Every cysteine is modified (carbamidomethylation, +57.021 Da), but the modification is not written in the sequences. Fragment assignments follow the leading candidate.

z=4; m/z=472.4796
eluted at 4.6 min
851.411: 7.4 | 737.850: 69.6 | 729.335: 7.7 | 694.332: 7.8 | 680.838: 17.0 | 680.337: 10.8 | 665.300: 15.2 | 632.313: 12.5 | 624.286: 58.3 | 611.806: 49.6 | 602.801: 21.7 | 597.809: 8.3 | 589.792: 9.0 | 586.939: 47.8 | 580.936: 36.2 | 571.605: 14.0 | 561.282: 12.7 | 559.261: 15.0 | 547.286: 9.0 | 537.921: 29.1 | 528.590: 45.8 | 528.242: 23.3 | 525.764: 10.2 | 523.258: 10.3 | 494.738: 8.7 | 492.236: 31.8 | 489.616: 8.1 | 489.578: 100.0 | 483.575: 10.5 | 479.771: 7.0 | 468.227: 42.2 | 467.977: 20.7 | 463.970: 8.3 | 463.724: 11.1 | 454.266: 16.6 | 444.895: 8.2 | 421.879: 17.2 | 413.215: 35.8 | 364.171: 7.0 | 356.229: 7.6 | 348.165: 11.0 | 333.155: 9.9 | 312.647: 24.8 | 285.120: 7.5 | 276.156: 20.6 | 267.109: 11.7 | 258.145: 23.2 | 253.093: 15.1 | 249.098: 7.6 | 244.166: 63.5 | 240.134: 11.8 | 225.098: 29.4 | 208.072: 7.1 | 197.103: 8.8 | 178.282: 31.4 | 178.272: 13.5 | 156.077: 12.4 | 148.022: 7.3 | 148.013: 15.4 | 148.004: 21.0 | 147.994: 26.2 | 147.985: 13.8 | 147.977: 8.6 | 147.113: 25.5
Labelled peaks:
| m/z | ion |
|---|---|
| 147.113 | y1 +K |
| 276.156 | y2 +E |
| 413.215 | y3 +H |
| 528.242 | y4 +D |
| 665.300 | y5 +H |
| 333.155 | y5++ |
| 632.313 | y11++ |
| 421.879 | y11+++ |
| 225.098 | b2 +SH |
| 624.286 | b5 +RQD |
| 312.647 | b5++ |
| 348.165 | b6++ +A |
| 525.764 | b9++ +ARQ |
| 561.282 | b10++ +A |
| 611.806 | b11++ +T |
| 680.337 | b12++ +H |
| 737.850 | b13++ +D |
| 492.236 | b13+++ |
| 537.921 | b14+++ +H |
| 580.936 | b15+++ +E |
| 258.145 | y2-H2O |
| 364.171 | b3-NH3 |
| 602.801 | b11-H2O++ |
| 729.335 | b13-NH3++ |
| 197.103 | a2 |
| 467.977 | p-H2O++++ |
| 468.227 | p-NH3++++ |
| 249.098 | HE-H2O internal |
| 253.093 | HD internal |
| 267.109 | HE internal |
| 680.838 | b12++ iso1 |
Rank 1: SHRQDAARQATHDHEK (firm)
Modifications: none
Formula: C75H119N31O27
Theoretical neutral mass: 1885.8892 Da
Mass error: +0.1 ppm
Matched intensity: 54%
Bonds covered: 10 of 15
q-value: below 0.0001
Residues whose order the peaks leave open: S1-H2, R3-D5, A7-Q9

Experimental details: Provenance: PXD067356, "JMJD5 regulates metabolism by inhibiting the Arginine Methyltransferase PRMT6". The study's record names Homo sapiens and Mus musculus. Experimental condition: genotype: JMJD5 wild type. Digestion: trypsin. Peptides were fragmented with HCD and the spectra were recorded on Orbitrap Fusion Lumos.